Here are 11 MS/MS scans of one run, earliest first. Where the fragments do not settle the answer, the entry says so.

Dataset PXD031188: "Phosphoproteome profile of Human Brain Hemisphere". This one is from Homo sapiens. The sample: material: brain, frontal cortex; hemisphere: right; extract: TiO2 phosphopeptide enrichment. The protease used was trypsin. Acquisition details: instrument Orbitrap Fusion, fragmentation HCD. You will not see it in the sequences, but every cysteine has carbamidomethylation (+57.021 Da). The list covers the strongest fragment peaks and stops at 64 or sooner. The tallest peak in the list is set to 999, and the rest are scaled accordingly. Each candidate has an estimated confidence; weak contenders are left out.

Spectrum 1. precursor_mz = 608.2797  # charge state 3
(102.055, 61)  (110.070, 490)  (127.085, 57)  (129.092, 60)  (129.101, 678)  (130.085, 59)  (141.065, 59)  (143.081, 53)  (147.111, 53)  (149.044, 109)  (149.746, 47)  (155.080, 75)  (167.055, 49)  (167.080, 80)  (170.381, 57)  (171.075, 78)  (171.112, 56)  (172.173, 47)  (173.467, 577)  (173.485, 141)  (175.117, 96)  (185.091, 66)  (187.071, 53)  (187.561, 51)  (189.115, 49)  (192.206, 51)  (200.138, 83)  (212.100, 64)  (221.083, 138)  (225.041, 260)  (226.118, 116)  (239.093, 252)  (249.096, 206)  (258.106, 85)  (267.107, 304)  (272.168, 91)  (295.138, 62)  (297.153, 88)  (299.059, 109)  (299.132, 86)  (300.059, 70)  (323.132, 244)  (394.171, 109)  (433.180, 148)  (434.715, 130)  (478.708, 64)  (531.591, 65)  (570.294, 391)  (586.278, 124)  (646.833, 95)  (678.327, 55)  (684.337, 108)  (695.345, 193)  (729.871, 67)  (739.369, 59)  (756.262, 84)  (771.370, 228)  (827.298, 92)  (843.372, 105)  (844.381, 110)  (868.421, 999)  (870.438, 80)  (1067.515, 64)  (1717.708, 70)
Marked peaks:
175.117	y1+ +R
272.168	y2+ +P
570.294	y5+ +PSN
684.337	y6+ +N
771.370	y7+ +S
868.421	y8+ +P
434.715	y8++
646.833	y12++
267.107	b2+ +[Acetyl]-SH
756.262	b6+
827.298	b7+ +A
729.871	y14-H3PO4++
249.096	b2-H2O+
433.180	b4-H3PO4+
102.055	a1+
167.080	PS-H2O internal
185.091	PS internal
200.138	AK internal
212.100	NP internal
226.118	PQ internal
297.153	PQA internal
299.132	PSN internal
110.070	Imm-H
Candidates:
#1 [Acetyl]-SHPS[Phospho]PQAKPSNPSNPR - 0.99

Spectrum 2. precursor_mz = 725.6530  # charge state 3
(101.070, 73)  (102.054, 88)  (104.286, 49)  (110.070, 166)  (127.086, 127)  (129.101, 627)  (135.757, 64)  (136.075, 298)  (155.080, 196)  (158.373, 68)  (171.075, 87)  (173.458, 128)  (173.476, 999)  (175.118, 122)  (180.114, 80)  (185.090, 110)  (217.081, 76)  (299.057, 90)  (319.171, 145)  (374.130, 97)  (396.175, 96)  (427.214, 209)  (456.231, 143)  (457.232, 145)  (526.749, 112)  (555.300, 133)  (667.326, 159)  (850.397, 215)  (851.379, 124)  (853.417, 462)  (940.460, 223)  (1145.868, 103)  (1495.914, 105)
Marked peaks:
175.118	y1+ +R
319.171	y3+ +GS
456.231	y4+ +H
555.300	y5+ +V
853.417	y8+ +PNS
427.214	y8++
940.460	y9+ +S
217.081	b2+ +ES
102.054	a1+
101.070	Imm-Q
110.070	Imm-H
Candidates:
#1 ESLSTHTS[Phospho]PSQSPNSVHGSR - 0.40
#2 ESLS[Phospho]THTSPSQSPNSVHGSR - 0.20
#3 ESLSTHTSPS[Phospho]QSPNSVHGSR - 0.10
#4 ESLST[Phospho]HTSPSQSPNSVHGSR - 0.10
The site of the modification is ambiguous.

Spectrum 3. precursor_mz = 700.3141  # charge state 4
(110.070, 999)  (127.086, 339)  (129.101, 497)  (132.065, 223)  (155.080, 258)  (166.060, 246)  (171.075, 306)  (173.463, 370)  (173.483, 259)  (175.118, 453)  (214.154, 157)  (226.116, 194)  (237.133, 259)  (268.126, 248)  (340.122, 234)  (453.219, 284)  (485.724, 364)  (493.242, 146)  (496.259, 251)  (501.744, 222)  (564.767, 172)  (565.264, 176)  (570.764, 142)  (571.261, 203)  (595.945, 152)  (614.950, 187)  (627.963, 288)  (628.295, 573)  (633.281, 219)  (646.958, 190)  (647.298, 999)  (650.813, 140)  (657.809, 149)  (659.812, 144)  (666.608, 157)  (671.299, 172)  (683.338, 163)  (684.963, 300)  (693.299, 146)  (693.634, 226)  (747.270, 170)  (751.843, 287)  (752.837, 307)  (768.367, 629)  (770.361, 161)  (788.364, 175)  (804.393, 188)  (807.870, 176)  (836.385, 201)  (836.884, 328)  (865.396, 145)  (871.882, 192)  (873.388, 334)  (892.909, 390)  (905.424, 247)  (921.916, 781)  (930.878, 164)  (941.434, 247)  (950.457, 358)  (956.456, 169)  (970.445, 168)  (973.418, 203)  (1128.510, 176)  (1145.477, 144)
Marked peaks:
175.118	y1+ +R
496.259	y4+ +PHS
768.367	y7+ +GSQ
905.424	y8+ +H
453.219	y8++
501.744	y9++ +P
340.122	b3+ +DSH
804.393	b7+
628.295	b11++
1128.510	y11-H3PO4+
564.767	y11-H3PO4++
657.809	y13-H3PO4++
751.843	y15-H3PO4++
110.070	Imm-H
565.264	y11-H3PO4++ iso1
Candidates:
#1 DSHHTLLHQEGMSVGS[Phospho]PHGSQPHSR - 0.90

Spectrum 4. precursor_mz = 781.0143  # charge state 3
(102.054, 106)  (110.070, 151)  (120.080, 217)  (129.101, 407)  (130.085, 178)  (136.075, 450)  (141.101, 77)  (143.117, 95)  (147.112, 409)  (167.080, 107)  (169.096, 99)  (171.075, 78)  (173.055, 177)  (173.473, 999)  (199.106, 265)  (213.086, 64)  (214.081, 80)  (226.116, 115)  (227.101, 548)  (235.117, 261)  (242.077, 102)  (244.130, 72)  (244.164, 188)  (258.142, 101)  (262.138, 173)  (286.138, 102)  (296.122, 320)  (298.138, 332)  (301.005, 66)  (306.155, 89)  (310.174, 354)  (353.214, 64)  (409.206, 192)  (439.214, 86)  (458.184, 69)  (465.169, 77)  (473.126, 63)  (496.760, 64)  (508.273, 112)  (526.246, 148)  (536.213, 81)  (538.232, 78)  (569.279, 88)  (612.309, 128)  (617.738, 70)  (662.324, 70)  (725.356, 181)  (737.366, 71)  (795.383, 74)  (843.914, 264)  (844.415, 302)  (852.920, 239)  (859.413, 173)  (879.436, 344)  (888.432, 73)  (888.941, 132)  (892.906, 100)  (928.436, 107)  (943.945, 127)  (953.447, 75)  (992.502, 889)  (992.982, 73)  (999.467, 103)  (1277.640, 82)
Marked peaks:
147.112	y1+ +K
310.174	y2+ +Y
439.214	y3+ +E
526.246	y4+ +S
612.309	y10++
725.356	y12++ +PE
892.906	y15++ +PAS[Phospho]
928.436	y16++ +A
173.055	b2+ +DG
129.101	y1-H2O+
130.085	y1-NH3+
795.383	y14-H3PO4++
843.914	y15-H3PO4++
879.436	y16-H3PO4++
943.945	y17-H3PO4++
242.077	b3-H2O+
859.413	b17-H3PO4++
298.138	PEA internal
102.054	Imm-E
136.075	Imm-Y
844.415	y15-H3PO4++ iso1
Candidates:
#1 DGSPEAPAS[Phospho]PEREEVALSEYK - 0.99

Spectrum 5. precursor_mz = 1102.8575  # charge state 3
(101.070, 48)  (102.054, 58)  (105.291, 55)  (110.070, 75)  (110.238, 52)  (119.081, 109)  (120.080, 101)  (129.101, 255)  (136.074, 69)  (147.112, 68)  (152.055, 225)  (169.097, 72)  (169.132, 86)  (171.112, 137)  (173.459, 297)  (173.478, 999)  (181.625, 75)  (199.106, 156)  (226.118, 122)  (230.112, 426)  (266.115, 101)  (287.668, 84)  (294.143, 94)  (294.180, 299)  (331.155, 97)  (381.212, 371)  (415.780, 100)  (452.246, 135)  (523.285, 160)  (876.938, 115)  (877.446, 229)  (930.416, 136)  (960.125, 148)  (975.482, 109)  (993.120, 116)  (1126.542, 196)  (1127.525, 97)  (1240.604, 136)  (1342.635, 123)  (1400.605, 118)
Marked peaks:
147.112	y1+ +K
294.180	y2+ +F
381.212	y3+ +S
452.246	y4+ +A
523.285	y5+ +A
930.416	y8+ +YED
1126.542	y10+ +PV
230.112	b2+ +TQ
129.101	y1-H2O+
101.070	Imm-Q
102.054	Imm-E
120.080	Imm-F
136.074	Imm-Y
Candidates:
#1 TQTPPVSPAPQPTEERLPSS[Phospho]PVYEDAASFK - 0.50
#2 TQTPPVS[Phospho]PAPQPTEERLPSSPVYEDAASFK - 0.20
#3 TQTPPVSPAPQPTEERLPS[Phospho]SPVYEDAASFK - 0.10
The site of the modification is ambiguous.

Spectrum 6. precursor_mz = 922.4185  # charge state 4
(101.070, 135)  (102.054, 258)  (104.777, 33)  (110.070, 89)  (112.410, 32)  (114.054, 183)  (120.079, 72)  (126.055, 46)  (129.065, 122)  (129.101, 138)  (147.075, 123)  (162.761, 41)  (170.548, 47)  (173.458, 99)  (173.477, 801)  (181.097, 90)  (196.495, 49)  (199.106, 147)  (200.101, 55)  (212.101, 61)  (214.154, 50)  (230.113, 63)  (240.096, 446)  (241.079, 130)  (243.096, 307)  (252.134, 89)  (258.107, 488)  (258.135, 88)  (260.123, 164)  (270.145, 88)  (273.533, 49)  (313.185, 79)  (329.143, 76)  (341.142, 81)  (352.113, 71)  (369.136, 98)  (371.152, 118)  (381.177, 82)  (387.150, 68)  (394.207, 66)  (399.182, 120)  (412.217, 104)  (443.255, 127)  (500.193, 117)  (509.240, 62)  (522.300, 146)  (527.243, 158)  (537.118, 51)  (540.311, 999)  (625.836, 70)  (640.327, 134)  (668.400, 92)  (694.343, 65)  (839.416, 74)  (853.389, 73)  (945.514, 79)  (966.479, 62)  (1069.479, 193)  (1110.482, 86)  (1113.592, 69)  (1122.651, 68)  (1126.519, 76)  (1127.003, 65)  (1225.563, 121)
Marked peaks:
443.255	y4+
540.311	y5+ +P
668.400	y6+ +K
945.514	y8+ +NY
114.054	b1+ +[Acetyl]-A
243.096	b2+ +E
371.152	b3+ +Q
500.193	b4+ +E
129.101	y1-H2O+
1113.592	y10-H3PO4+
625.836	y11-H3PO4++
1069.479	y19-H3PO4++
1225.563	y22-H3PO4++
252.134	PTA-H2O internal
270.145	PTA internal
313.185	QLA internal
329.143	AEQ internal
369.136	EQE-H2O internal
387.150	EQE internal
394.207	PPAQ internal
399.182	EPTA internal
527.243	PTAEQ internal
640.327	PTAEQL internal
101.070	Imm-Q
102.054	Imm-E
110.070	Imm-H
Candidates:
#1 [Acetyl]-AEQEPTAEQLAQIAAENEEDEHS[Phospho]VNYKPPAQK - 0.90

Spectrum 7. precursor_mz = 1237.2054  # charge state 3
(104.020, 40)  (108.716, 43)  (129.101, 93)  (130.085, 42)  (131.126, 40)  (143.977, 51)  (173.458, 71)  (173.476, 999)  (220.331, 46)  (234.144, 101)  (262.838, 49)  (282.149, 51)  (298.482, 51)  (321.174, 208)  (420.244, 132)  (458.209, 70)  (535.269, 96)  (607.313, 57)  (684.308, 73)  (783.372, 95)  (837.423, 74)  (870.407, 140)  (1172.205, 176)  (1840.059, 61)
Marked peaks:
234.144	y2+ +SK
321.174	y3+ +S
420.244	y4+ +V
535.269	y5+ +D
458.209	b3+ +DRW
684.308	b5+ +PE
783.372	b6+ +V
870.407	b7+ +S
129.101	y1-H2O+
130.085	y1-NH3+
Candidates:
#1 DRWPEVSPEDTQS[Phospho]LSLSEES[Phospho]PSKETSLDVSSK - 0.10
#2 DRWPEVSPEDTQSLS[Phospho]LSEES[Phospho]PSKETSLDVSSK - 0.10
#3 DRWPEVSPEDTQSLSLSEES[Phospho]PS[Phospho]KETSLDVSSK - 0.10
#4 DRWPEVSPEDTQSLSLS[Phospho]EES[Phospho]PSKETSLDVSSK - 0.10
The site of the modification is ambiguous.

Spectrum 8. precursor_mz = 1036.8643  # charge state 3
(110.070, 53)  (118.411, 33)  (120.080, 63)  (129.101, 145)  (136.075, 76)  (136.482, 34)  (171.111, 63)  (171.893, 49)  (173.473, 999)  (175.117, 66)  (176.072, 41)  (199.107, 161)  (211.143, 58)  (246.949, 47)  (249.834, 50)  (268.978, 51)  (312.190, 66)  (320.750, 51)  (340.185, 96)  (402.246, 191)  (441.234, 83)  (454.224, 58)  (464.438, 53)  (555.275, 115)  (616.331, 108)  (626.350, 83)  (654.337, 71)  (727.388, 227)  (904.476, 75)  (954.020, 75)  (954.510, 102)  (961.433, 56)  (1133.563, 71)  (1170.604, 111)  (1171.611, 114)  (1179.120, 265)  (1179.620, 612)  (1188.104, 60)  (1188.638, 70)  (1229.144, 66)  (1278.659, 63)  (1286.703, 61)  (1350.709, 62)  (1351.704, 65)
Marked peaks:
175.117	y1+ +R
402.246	y3+ +IN
616.331	y5+ +VD
727.388	y12++
954.020	y16++
199.107	b2+ +TP
312.190	b3+ +L
441.234	b4+ +E
555.275	b5+ +N
654.337	b6+ +V
954.510	y8-H2O+
1170.604	y20-H2O++
1179.120	y21-H3PO4++
171.111	a2+
626.350	a6+
340.185	PLE internal
1179.620	y21-H3PO4++ iso1
Candidates:
#1 TPLENVPGNLS[Phospho]PIKDPDRLLQDVDINR - 0.90

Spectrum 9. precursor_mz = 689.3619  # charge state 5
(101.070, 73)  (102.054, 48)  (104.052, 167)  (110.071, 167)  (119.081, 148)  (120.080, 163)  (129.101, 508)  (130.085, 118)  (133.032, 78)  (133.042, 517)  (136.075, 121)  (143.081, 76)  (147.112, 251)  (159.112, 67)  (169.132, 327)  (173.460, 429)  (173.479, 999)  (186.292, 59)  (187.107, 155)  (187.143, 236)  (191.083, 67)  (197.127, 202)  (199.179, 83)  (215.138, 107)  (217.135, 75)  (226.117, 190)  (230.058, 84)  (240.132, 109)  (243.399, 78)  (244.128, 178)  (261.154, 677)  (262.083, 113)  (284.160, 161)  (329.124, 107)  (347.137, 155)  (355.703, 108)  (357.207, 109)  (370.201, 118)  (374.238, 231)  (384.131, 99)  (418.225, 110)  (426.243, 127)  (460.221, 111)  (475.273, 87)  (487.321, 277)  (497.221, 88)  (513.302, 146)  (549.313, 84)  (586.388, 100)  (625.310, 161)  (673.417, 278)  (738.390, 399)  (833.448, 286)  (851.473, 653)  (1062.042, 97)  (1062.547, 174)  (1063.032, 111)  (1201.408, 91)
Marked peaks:
147.112	y1+ +K
261.154	y2+ +N
374.238	y3+ +I
487.321	y4+ +L
586.388	y5+ +V
673.417	y6+ +S
833.448	y7+ +C
357.207	b3+ +LKD
625.310	b5+ +HM
738.390	b6+ +L
851.473	b7+ +I
426.243	b7++
1062.042	b19++
129.101	y1-H2O+
130.085	y1-NH3+
244.128	y2-NH3+
284.160	PVS internal
329.124	CSV-H2O internal
347.137	CSV internal
384.131	DHM internal
460.221	CSVL internal
102.054	Imm-E
104.052	Imm-M
110.071	Imm-H
133.042	Imm-C(cam)
1062.547	b19++ iso1
Candidates:
#1 LKDHMLIPVSMSELEKVDGLLTCCSVLINK - 0.90

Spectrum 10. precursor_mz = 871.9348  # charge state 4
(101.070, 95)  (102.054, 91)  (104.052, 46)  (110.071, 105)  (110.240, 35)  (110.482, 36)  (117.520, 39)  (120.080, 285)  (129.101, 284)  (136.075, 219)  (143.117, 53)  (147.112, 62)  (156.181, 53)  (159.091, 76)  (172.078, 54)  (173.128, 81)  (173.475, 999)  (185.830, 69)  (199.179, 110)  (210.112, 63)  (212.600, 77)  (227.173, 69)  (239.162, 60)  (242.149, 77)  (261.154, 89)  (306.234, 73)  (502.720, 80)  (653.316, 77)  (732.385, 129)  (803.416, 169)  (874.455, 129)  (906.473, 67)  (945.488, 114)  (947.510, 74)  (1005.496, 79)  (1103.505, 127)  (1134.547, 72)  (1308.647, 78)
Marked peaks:
147.112	y1+ +K
261.154	y2+ +N
732.385	y7+
803.416	y8+ +A
874.455	y9+ +A
945.488	y10+ +A
227.173	b2+ +IL
502.720	b9++
1103.505	b10+ +V
129.101	y1-H2O+
199.179	a2+
101.070	Imm-Q
102.054	Imm-E
110.071	Imm-H
120.080	Imm-F
Candidates:
#1 ILS[Phospho]DVTHSAVFGVPASKS[Phospho]TQLLQAAAAEASLNK - 0.15
#2 ILS[Phospho]DVTHSAVFGVPAS[Phospho]KSTQLLQAAAAEASLNK - 0.15
#3 ILSDVTHS[Phospho]AVFGVPASKS[Phospho]TQLLQAAAAEASLNK - 0.10
#4 ILSDVTHS[Phospho]AVFGVPAS[Phospho]KSTQLLQAAAAEASLNK - 0.10
The site of the modification is ambiguous.

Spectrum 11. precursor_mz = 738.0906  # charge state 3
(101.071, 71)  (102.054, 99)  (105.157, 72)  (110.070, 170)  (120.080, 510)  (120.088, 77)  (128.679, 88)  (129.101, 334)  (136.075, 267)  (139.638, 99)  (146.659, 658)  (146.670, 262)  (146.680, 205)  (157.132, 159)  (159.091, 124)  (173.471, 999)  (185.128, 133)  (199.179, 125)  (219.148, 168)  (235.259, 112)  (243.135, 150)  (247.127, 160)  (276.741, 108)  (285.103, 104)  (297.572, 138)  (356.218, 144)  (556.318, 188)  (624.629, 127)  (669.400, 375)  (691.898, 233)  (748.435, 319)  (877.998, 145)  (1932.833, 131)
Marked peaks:
247.127	y2+ +LD
556.318	b5+
669.400	b6+ +I
691.898	b12++
748.435	b13++ +I
101.071	Imm-Q
102.054	Imm-E
Candidates:
#1 TRQAVITKELIEIISGAAALD - 0.90